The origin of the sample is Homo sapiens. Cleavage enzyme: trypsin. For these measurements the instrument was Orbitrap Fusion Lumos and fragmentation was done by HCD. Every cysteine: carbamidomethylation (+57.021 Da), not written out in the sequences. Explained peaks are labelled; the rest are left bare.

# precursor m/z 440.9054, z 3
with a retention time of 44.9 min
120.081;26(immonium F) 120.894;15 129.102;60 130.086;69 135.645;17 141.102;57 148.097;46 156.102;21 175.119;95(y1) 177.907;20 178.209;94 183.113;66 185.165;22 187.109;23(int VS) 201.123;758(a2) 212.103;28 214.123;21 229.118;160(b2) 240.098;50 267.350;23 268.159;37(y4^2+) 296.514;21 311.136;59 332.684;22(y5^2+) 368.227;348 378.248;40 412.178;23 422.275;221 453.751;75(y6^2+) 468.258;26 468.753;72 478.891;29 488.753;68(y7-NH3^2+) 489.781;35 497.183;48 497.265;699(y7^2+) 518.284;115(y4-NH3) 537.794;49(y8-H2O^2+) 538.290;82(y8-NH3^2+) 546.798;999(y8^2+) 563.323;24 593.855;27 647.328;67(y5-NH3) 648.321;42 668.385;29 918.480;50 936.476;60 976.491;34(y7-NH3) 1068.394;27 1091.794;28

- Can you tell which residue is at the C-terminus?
  The residue is arginine (R).

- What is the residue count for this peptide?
  Number of residues: 10.

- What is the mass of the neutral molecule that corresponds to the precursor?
  The m/z less the proton mass (1.00728), all multiplied by 3, is 1319.694 Da.

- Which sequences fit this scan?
    DLVSK[GG]EGFRR (near certain)